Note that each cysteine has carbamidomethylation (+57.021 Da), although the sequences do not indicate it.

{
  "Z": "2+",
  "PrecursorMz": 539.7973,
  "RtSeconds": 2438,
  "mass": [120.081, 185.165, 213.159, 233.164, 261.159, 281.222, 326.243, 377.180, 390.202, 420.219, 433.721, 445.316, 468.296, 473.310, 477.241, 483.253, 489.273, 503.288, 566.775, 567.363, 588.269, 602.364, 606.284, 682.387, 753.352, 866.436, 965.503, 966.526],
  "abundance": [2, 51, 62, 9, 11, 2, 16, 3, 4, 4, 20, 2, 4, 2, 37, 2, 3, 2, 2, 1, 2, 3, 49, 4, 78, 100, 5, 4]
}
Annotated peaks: imm(F) (120.081); a2 (185.165); b2 (213.159); int(IF-CO) (233.164); int(IF) (261.159); b3 (326.243); y7++ (377.180); int(IFE) (390.202); y4 (420.219); y8++ (433.721); a4 (445.316); b4 (473.310); y5 (477.241); y9++ (483.253); int(VIFE) (489.273); y6-H2O (588.269); y6 (606.284); y7 (753.352); y8 (866.436); y9 (965.503)
Call: LVIFEGGTSR [99%]
Mods: none
Calculated mass: 1077.5819 Da
Precursor error: -1.7 ppm
Matched intensity: 96%
Bond coverage: 6 of 9
Organism: Homo sapiens
Order taken from the database: G7-R10

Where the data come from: The sample originates from Homo sapiens. The peptides come from proteins digested with trypsin. The fragments were produced by HCD.